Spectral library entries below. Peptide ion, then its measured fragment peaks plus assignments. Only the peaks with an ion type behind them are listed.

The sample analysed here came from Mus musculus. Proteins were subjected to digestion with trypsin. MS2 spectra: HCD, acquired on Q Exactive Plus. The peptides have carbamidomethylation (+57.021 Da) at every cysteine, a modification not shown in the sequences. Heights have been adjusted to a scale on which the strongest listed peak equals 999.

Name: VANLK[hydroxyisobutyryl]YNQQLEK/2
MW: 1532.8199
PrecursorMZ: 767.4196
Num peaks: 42
129.103 150 y1-18
130.086 107 y1-17
136.075 67 imm. Y
143.118 318 a2
147.113 170 y1
171.113 401 b2
186.088 190 internal AN
200.140 340 internal NL-28
228.134 97 internal NL
243.108 102 internal NQ
243.134 68 internal LE
257.124 105 internal QQ
258.148 143 y2-18
276.155 170 y2
285.156 867 b3
299.171 94 internal ANL
328.224 140 internal LK[hydroxyisobutyryl]
350.208 84 internal K[hydroxyisobutyryl]Y-28
371.170 128 internal NQQ
378.202 67 internal K[hydroxyisobutyryl]Y
389.242 185 y3
398.241 89 b4
406.173 123 internal YNQ
442.267 175 internal NLK[hydroxyisobutyryl]
484.253 78 internal NQQL
492.247 63 internal K[hydroxyisobutyryl]YN
499.283 87 y4-18
500.278 116 y4-17
513.307 51 internal ANLK[hydroxyisobutyryl]
517.300 194 y4
534.233 130 internal YNQQ
568.808 53 y8^2
628.338 87 y5-17
645.367 135 y5
742.378 75 y6-17
759.404 507 y6
905.439 126 y7-17
922.466 999 y7
1119.581 62 y8-17
1136.598 566 y8
1249.684 125 y9
1363.739 67 y10
Confidence in the match: very likely, 90%

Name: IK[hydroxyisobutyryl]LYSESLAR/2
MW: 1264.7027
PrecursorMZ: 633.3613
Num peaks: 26
136.076 20 imm. Y
158.093 13 y1-17
175.119 95 y1
229.130 27 y2-17
246.157 20 y2
249.162 21 internal LY-28
277.154 12 internal LY
286.106 13 internal SES-18
300.229 205 a2
304.113 13 internal SES
310.214 18 b2-18
311.198 72 b2-17
328.224 323 b2
429.250 15 y4-17
441.308 69 b3
446.274 87 y4
491.291 23 internal K[hydroxyisobutyryl]LY
557.306 11 y5-18
575.318 55 y5
645.324 11 y6-17
662.349 239 y6
807.401 24 y7-18
825.413 636 y7
920.482 38 y8-18
938.497 999 y8
1152.630 121 y9
Confidence in the match: very likely, 90%

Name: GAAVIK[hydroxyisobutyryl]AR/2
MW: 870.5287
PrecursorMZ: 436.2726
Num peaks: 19
101.071 30 a2
112.087 29 imm. R-17
129.066 349 b2
158.093 59 y1-17
175.119 258 y1
200.104 397 b3
229.132 27 y2-17
246.157 117 y2
271.178 73 a4
287.191 45 y4^2
299.174 35 b4
399.260 18 internal IK[hydroxyisobutyryl]A
442.279 23 y3-18
443.263 105 y3-17
460.289 389 y3
556.349 48 y4-17
573.374 999 y4
672.444 335 y5
743.480 258 y6
Confidence in the match: very likely, 90%